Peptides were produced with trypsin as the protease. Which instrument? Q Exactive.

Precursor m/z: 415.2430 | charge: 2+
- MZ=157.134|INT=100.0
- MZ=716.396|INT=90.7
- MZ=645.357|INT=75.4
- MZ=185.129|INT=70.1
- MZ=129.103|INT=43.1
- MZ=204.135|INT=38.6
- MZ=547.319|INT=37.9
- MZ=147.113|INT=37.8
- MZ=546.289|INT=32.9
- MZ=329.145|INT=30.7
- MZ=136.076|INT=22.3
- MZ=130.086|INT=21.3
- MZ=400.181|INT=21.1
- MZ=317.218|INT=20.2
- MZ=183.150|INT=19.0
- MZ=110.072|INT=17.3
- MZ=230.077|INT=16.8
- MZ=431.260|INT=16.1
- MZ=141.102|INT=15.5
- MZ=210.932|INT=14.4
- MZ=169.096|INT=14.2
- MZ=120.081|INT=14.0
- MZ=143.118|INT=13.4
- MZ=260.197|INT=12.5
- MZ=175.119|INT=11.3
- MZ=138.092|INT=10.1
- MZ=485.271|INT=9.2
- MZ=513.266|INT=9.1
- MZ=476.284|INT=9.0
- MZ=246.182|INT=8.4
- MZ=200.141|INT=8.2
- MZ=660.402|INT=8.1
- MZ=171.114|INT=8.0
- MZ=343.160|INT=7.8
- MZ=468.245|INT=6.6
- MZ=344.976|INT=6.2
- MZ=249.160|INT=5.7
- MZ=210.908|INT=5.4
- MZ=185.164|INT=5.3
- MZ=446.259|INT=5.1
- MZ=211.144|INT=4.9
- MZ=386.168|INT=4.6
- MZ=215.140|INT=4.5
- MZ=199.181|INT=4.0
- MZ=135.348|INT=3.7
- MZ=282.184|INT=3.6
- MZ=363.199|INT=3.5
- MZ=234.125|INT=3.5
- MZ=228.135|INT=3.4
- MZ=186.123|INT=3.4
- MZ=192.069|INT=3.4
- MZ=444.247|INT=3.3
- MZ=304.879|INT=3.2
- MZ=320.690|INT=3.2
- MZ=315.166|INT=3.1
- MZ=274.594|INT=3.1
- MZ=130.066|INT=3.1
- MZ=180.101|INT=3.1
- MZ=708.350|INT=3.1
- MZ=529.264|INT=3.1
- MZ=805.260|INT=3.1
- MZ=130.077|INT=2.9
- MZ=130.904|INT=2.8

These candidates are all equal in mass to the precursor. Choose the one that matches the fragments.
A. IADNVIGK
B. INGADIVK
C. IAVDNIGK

C fits best.

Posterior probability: 99%
Marked peaks: y1-H2O 129.10, y1-NH3 130.09, AV-CO internal 143.12, y1 147.11, a2 157.13, AV internal 171.11, b2 185.13, y2-H2O 186.12, NI-CO internal 200.14, y2 204.14, NI internal 228.14, DN internal 230.08, y3 317.22, VDN internal 329.15, DNI internal 343.16, AVDN internal 400.18, y4 431.26, a5 485.27, b5 513.27, y5-NH3 529.26, y5 546.29, y6 645.36, y7 716.40